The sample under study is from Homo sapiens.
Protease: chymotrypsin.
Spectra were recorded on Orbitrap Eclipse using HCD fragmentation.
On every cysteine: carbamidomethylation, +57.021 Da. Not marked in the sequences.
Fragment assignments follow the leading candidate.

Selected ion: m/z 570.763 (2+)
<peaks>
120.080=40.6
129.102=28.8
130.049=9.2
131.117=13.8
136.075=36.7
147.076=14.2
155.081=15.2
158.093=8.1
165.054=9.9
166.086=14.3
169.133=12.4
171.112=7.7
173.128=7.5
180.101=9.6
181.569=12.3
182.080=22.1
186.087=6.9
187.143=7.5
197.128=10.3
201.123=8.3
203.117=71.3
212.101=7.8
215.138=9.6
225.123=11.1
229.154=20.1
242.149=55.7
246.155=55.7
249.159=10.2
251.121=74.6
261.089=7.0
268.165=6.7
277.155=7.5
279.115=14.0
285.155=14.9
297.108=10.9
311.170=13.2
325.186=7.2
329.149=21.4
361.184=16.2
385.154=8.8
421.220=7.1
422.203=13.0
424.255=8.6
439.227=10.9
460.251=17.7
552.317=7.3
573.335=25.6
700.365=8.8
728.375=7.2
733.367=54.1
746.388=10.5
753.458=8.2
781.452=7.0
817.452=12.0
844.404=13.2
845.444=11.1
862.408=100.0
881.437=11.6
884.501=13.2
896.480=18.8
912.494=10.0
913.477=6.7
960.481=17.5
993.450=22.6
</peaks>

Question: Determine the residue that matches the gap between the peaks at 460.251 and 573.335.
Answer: Delta = 113.084; match: leucine or isoleucine (L/I) (residue mass 113.084).

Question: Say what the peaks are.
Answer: {"246.155": "y2 +AR", "361.184": "y3 +D", "460.251": "y4 +V", "573.335": "y5 +L", "733.367": "y6 +C", "862.408": "y7 +E", "993.450": "y8 +M", "279.115": "b2 +FM", "158.093": "y1-17", "844.404": "y7-18", "251.121": "a2", "120.080": "immonium F"}

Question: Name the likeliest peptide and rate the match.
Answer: FMECLVDAR
Estimated probability: 99%

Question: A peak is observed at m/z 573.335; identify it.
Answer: The annotation at m/z 573.335 is y5, which stands for the last 5 residues (LVDAR), charge 1+.

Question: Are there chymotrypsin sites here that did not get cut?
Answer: Missed cleavages: 2; C-terminal to F1 and L5.